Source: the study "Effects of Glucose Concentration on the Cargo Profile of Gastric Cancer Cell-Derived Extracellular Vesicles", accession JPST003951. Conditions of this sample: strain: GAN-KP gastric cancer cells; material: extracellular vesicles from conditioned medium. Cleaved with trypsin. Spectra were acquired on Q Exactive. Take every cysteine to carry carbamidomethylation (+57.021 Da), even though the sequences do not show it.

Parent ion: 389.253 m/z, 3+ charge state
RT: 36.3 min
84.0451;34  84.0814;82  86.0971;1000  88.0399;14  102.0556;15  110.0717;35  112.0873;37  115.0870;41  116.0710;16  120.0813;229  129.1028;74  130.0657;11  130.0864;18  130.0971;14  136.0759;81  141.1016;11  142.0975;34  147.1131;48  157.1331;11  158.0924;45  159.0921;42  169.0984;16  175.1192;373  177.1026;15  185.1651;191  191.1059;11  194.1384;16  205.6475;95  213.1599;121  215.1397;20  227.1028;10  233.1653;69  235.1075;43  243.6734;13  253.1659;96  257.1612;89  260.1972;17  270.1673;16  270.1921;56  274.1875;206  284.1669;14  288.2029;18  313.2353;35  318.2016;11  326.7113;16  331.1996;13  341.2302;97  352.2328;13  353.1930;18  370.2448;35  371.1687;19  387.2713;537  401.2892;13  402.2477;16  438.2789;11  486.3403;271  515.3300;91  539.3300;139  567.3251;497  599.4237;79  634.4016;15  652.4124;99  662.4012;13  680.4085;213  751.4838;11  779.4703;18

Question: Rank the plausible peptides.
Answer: LRAPELVLVR
How sure: 99%

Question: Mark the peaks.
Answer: y1 +R at 175.1192, y2 +V at 274.1875, y3 +L at 387.2713, y3^2+ at 194.1384, y4 +V at 486.3403, y4^2+ at 243.6734, y5 +L at 599.4237, b2 +LR at 270.1921, b3 +A at 341.2302, b4 +P at 438.2789, b5 +E at 567.3251, b5^2+ at 284.1669, b6 +L at 680.4085, b7 +V at 779.4703, y1-17 at 158.0924, y2-17 at 257.1612, y3-17 at 370.2448, b2-17 at 253.1659, b6-18 at 662.4012, a3 at 313.2353, a5 at 539.3300, a6 at 652.4124, a7 at 751.4838, int AP-28 at 141.1016, int AP at 169.0984, int LV-28 at 185.1651, int LV at 213.1599, int PE at 227.1028, imm(E-18) at 84.0451, imm(L/I) at 86.0971, imm(E) at 102.0556, imm(R-17) at 112.0873

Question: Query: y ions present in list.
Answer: y1, y2, y3, y4 and y5.

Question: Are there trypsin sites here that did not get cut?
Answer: 1; cleavage was missed after R2.